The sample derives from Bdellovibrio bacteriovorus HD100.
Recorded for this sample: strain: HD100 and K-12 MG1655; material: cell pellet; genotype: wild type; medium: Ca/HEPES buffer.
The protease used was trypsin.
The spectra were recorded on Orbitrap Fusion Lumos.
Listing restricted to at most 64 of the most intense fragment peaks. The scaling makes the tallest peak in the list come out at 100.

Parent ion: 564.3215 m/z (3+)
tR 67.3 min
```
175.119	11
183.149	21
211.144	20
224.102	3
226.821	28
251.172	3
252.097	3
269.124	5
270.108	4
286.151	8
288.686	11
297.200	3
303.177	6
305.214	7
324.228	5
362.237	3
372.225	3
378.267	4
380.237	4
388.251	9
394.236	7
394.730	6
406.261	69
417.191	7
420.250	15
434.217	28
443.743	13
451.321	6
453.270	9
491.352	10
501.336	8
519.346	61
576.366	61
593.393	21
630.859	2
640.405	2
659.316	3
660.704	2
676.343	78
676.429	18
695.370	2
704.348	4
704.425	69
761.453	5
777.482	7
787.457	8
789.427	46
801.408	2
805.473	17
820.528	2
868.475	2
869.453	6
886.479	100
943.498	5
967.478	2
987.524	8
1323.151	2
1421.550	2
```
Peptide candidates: {"(tmtpro)-TIGQTPLIEMQR": 0.99}
PTMs: a TMTpro tag on the N-terminus | Chemical formula: C67[13C]7H128N18[15N]2O22S | Theoretical neutral mass: 1689.9408 Da | Matched intensity: 81% | Protein match: cysteine synthase (Bd1710, Q6MMC6) | Taxon: Bdellovibrio bacteriovorus | Residues the ladder does not order: I8-E9
Explained peaks:
y1 175.119
y2 303.177
y3 434.217
y5 676.343
y6 789.427
y7 886.479
y7^2 443.743
y8 987.524
b1 406.261
b2 519.346
b3 576.366
b4 704.425
b5 805.473
y2-NH3 286.151
y3-NH3 417.191
y5-NH3 659.316
y7-H2O 868.475
y7-NH3 869.453
b2-H2O 501.336
b5-H2O 787.457
a1 378.267
a2 491.352
a4 676.429
a5 777.482
int. PL-CO 183.149
int. PL 211.144
int. PLI 324.228
int. PLIE 453.270
cleaved tag 305.214